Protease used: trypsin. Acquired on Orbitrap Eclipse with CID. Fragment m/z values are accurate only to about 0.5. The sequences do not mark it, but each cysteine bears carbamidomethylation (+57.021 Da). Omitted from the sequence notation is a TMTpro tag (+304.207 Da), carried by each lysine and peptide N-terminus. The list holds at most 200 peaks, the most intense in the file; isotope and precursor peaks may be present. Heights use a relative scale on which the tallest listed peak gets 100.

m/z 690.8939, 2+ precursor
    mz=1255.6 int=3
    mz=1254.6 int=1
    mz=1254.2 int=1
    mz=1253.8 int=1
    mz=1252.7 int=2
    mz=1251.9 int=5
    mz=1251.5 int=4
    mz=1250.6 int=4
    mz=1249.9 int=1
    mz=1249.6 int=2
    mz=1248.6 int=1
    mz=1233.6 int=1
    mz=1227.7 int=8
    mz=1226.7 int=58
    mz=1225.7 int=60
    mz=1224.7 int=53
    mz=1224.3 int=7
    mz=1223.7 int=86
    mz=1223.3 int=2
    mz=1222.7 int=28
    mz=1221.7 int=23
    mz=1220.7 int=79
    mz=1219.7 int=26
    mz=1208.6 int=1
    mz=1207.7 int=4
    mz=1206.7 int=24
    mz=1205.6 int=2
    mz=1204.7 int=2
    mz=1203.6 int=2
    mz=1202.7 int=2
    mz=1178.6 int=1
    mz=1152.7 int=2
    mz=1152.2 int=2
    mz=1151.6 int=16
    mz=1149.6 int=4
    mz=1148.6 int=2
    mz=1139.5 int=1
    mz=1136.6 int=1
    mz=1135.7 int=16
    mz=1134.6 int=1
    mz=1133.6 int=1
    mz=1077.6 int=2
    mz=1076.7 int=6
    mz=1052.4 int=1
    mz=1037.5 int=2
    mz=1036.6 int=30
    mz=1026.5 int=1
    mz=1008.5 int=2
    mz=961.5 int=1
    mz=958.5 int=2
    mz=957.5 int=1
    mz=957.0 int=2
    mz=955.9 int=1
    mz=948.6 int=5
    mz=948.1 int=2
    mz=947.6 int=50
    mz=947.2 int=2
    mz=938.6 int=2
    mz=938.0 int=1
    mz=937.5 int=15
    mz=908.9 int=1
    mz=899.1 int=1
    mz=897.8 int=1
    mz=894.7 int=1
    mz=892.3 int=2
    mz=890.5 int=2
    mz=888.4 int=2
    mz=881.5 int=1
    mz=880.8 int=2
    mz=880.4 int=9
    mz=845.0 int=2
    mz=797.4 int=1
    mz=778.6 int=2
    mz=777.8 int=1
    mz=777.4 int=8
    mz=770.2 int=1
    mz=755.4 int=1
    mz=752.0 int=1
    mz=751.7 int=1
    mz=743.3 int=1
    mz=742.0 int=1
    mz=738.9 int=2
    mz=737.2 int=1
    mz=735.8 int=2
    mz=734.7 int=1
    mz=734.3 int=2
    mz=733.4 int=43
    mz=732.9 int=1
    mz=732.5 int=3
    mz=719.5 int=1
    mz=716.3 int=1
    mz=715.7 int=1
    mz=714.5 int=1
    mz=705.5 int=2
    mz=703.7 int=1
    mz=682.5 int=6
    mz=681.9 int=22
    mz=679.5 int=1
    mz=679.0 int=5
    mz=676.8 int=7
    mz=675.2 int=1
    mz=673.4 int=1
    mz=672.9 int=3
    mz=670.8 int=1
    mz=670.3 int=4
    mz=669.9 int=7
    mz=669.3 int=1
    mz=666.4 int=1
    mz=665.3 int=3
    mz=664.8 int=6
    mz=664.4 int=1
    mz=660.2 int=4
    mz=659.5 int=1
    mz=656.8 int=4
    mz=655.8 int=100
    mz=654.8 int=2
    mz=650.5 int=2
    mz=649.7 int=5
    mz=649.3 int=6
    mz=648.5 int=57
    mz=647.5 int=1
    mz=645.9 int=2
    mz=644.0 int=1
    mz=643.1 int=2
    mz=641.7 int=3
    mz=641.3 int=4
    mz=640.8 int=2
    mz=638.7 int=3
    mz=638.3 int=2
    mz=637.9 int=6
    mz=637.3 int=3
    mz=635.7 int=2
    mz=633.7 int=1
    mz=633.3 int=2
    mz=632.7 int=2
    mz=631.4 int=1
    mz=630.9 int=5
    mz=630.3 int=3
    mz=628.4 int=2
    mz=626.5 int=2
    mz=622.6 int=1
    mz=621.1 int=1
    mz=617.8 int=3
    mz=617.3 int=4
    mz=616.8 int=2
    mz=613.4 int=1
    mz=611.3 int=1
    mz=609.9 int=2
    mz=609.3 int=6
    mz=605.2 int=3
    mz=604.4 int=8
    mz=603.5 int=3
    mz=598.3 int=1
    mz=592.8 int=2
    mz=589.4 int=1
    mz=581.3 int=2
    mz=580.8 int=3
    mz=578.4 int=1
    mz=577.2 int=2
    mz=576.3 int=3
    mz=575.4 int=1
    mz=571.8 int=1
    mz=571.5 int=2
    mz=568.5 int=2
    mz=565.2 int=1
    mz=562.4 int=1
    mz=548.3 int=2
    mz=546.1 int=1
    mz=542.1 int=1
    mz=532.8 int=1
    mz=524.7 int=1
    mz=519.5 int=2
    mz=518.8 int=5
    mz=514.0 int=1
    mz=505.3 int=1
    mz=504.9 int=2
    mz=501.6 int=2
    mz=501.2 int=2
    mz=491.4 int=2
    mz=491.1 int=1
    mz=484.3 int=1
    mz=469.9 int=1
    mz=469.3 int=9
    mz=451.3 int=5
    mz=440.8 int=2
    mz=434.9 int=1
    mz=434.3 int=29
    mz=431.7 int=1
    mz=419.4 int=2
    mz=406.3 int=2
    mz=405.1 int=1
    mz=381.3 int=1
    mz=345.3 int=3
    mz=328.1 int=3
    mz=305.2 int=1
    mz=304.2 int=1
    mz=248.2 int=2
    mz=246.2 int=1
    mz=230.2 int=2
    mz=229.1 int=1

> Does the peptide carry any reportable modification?
None.

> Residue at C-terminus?
That is arginine (R).

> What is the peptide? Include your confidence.
1) EGLEFGVVAR (prob. 0.99)

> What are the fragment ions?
{"345.3": "y3", "648.5": "y6", "777.4": "y7", "947.6": "y9", "434.3": "b1", "491.4": "b2", "604.4": "b3", "733.4": "b4", "880.4": "b5", "937.5": "b6", "1036.6": "b7", "1135.7": "b8", "1206.7": "b9", "406.3": "a1", "576.3": "a3", "705.5": "a4", "681.9": "precursor-H2O^2+", "649.3": "y6 isotope", "734.3": "b4 isotope", "1037.5": "b7 isotope", "1136.6": "b8 isotope", "1207.7": "b9 isotope"}

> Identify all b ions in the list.
b1, b2, b3, b4, b5, b6, b7, b8 and b9.

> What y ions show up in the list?
y3, y6, y7 and y9.

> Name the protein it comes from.
Dihydrofolate synthase/folylpolyglutamate synthase (KY5_2728c, A0A291Q898), residues 300 to 309.

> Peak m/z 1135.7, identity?
m/z 1135.7 is b8: the first 8 residues (EGLEFGVV), charge 1+.